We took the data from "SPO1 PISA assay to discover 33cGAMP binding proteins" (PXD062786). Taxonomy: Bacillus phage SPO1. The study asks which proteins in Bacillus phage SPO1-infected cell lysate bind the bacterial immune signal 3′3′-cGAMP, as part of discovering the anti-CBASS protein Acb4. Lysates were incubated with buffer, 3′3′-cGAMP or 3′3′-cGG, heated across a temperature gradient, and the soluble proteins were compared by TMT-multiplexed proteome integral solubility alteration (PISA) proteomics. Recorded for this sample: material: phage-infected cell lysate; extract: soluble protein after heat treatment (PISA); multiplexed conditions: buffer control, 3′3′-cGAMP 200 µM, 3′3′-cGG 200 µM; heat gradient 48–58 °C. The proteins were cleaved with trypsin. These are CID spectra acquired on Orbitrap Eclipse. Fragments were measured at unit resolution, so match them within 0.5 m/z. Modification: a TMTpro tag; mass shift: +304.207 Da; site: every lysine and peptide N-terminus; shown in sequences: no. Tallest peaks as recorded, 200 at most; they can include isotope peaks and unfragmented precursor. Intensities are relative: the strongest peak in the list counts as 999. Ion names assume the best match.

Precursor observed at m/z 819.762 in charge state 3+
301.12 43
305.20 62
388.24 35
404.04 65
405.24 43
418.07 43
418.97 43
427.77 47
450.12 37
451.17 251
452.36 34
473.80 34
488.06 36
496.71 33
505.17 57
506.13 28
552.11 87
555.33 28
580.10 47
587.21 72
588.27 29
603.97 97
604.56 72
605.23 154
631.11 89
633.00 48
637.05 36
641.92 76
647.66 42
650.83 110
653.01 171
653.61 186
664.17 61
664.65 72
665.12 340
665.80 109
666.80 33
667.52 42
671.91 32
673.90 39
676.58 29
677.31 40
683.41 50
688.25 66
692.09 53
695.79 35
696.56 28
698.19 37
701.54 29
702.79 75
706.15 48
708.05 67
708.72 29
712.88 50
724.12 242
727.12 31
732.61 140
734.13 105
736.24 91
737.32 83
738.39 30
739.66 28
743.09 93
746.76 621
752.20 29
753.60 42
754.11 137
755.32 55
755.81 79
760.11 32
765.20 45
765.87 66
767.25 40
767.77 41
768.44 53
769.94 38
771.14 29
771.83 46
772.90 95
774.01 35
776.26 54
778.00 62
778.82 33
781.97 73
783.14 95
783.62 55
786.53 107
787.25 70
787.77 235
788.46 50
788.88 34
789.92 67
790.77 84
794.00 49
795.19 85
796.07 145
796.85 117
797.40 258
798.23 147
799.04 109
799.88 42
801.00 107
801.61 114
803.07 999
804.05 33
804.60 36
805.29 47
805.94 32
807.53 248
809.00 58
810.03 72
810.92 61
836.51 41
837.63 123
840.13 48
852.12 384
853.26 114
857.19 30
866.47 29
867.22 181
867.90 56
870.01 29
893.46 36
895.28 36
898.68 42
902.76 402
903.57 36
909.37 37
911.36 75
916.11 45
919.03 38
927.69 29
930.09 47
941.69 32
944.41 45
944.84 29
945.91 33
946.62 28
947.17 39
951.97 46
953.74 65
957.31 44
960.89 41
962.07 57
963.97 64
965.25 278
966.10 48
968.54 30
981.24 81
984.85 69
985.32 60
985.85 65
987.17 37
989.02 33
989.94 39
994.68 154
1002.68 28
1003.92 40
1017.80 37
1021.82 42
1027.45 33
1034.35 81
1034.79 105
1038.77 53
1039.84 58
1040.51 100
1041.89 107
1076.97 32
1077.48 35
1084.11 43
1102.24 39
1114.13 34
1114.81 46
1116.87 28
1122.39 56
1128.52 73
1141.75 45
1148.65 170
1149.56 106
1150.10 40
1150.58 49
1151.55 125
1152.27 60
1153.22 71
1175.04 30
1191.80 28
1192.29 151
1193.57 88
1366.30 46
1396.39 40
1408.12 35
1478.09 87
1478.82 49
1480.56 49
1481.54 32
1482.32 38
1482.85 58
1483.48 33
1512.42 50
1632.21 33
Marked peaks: y1 +K (451.17); y2 +T (552.11); y3 +T (653.01); y4 +A (724.12); y5 +A (795.19); y6 +G (852.12); y7 +I (965.25); b8 (1192.29); b9 2+ +H (665.12); b10 2+ +Y (746.76); b11 2+ +I (803.07); b13 2+ +GA (867.22); b14 2+ +A (902.76); b16-H2O 2+ (994.68); y1 iso1 (452.36); y6 iso1 (853.26); y7 iso1 (966.10)
Possible identities:
1) TEENGELDHYIGAATTK	99%
Formula: C94[13C]14H171N23[15N]4O37; Calculated monoisotopic mass: 2456.2680 Da; Bonds covered: 9 of 16